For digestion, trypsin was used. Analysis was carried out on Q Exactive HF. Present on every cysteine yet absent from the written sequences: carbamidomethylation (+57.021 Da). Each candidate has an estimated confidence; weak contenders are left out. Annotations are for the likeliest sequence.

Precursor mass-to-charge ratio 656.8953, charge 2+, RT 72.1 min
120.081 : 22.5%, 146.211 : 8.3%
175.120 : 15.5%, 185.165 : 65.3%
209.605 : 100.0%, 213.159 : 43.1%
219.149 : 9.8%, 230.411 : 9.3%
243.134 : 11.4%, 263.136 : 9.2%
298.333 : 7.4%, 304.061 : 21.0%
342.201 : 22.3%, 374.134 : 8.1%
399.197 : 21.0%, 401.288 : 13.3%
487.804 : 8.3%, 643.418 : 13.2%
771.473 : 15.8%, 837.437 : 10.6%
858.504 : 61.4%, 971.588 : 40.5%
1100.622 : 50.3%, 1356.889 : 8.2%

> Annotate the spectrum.
- 175.12: y1 +R
- 401.29: y3 +LI
- 643.42: y5 +EI
- 771.47: y6 +Q
- 858.50: y7 +S
- 971.59: y8 +L
- 1100.62: y9 +E
- 213.16: b2 +VL
- 342.20: b3 +E
- 185.17: a2
- 243.13: int LE

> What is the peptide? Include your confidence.
VLELSQEILIR
Certainty: 0.99

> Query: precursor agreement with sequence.
The computed m/z is 656.8954; the error is therefore -0.1 ppm.

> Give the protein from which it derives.
Dynamin-related protein DRPB (DRPB, A0A125YT62), residues 501 to 511.